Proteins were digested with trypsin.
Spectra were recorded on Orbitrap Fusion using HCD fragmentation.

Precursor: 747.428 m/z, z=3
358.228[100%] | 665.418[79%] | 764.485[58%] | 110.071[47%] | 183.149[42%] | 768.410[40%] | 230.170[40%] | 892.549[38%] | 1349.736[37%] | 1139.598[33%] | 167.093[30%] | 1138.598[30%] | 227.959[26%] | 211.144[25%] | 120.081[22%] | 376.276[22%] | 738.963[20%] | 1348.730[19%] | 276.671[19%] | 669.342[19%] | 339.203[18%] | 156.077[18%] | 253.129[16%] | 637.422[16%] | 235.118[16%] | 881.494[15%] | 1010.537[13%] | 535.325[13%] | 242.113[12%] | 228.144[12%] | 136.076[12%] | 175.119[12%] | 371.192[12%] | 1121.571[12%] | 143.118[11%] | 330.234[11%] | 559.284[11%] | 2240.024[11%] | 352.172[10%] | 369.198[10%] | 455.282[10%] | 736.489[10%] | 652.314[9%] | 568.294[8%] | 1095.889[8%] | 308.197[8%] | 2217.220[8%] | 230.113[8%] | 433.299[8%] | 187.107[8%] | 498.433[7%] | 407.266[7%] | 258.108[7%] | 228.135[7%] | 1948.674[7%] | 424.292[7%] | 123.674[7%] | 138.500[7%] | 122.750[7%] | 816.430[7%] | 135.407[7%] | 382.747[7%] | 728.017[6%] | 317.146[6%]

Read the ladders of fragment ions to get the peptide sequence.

Converting the precursor at m/z 747.428 (3+) to neutral mass gives 2239.262 Da.

Beginning at water plus a proton (19.018), read the y ions from the C-terminus:
y1 175.119: +156.101 = R
y2 369.198: +194.079 = H(+57.02)
y4 568.294: +199.096 = a gap (could be A + Q, in either order)
y5 669.342: +101.048 = T
y6 768.410: +99.068 = V
y7 881.494: +113.084 = L/I
y8 1010.537: +129.043 = E
y9 1138.598: +128.061 = Q
y11 1348.730: +210.132 = a gap (could be L/I + P, in either order)
The whole peptide (MH+) lies 891.54 above the last y ion, matching a gap, not read here

b series from the N-terminal end, starting value H+ (1.007):
b1 358.228: +357.221 = Q with the terminal +229.16
b2 455.282: +97.054 = P
b4 665.418: +210.136 = a gap (could be L/I + P, in either order)
b5 764.485: +99.067 = V
b6 892.549: +128.064 = Q

Result: (tmt)-QP(210.136 Da)VQ(210.132 Da)QELVT(199.096 Da)H(cam)R, incomplete where a mass is shown. Leu and Ile weigh the same, so both are written L.

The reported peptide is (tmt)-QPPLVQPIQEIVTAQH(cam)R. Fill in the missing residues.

The gap of 210.136 is PL, calculated 210.137.
The gap of 210.132 is PI, calculated 210.137.
The gap of 199.096 is AQ, calculated 199.096.
The whole peptide comes to 2239.264 Da, against 2239.262 measured.

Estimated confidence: 90%
Fragment matches: 110.07 is imm(H), 175.12 is y1, 183.15 is internal-PL-CO, 211.14 is internal-PL, 228.14 is internal-VQ, 230.11 is internal-QE-CO, 230.17 is intact tag, 258.11 is internal-QE, 308.20 is internal-PPL, 330.23 is a1, 339.20 is internal-QPI, 352.17 is y2-NH3, 358.23 is b1, 369.20 is y2, 371.19 is internal-IQE, 407.27 is internal-PPLV, 455.28 is b2, 535.33 is internal-PPLVQ, 568.29 is y4, 637.42 is a4, 652.31 is y5-NH3, 665.42 is b4, 669.34 is y5, 736.49 is a5, 764.49 is b5, 768.41 is y6, 881.49 is y7, 892.55 is b6, 1010.54 is y8, 1121.57 is y9-NH3, 1138.60 is y9, 1139.60 is y9 iso1, 1348.73 is y11